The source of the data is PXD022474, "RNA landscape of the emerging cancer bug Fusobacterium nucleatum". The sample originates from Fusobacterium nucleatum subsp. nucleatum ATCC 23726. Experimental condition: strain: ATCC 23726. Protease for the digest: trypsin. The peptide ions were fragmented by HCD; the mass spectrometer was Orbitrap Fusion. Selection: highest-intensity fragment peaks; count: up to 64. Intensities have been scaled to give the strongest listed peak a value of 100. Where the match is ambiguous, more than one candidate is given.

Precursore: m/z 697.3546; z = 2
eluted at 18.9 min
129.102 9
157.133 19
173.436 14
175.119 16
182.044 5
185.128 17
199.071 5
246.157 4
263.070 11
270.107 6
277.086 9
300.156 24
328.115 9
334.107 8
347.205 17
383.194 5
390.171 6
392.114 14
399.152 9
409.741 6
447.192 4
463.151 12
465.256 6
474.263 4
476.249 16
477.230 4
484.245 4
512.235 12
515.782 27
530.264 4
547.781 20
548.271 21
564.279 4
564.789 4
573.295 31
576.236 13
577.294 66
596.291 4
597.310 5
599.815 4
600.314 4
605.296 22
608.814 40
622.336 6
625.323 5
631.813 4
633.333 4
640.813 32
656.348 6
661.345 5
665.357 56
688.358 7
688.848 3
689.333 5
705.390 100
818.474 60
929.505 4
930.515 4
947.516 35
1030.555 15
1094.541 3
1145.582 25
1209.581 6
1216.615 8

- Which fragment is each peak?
  175.119 [y1 +R], 246.157 [y2 +A], 347.205 [y3 +T], 476.249 [y4 +E], 577.294 [y5 +T], 705.390 [y6 +K], 818.474 [y7 +I], 409.741 [y7 2+], 947.516 [y8 +E], 474.263 [y8 2+], 547.781 [y9 2+ +M(+15.99)], 1209.581 [y10 +D], 605.296 [y10 2+], 640.813 [y11 2+ +A], 185.128 [b2 +IA], 300.156 [b3 +D], 447.192 [b4 +M(+15.99)], 576.236 [b5 +E], 929.505 [y8-H2O], 465.256 [y8-H2O 2+], 1030.555 [y9-CH4SO], 515.782 [y9-CH4SO 2+], 1145.582 [y10-CH4SO], 573.295 [y10-CH4SO 2+], 596.291 [y10-H2O 2+], 1216.615 [y11-CH4SO], 608.814 [y11-CH4SO 2+], 631.813 [y11-H2O 2+], 383.194 [b4-CH4SO], 512.235 [b5-CH4SO], 625.323 [b6-CH4SO], 157.133 [a2], 665.357 [parent-CH4SO 2+], 688.848 [parent-NH3 2+], 263.070 [int. DM(+15.99)], 277.086 [int. M(+15.99)E], 334.107 [int. ADM(+15.99)], 390.171 [int. M(+15.99)EI], 392.114 [int. DM(+15.99)E], 463.151 [int. ADM(+15.99)E], 930.515 [y8-H2O isotope]

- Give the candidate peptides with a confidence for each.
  {"IADM(+15.99)EIKTETAR": "99%"}

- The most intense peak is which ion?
  The signal at m/z 705.390 is annotated y6: the last 6 residues (KTETAR), charge 1+.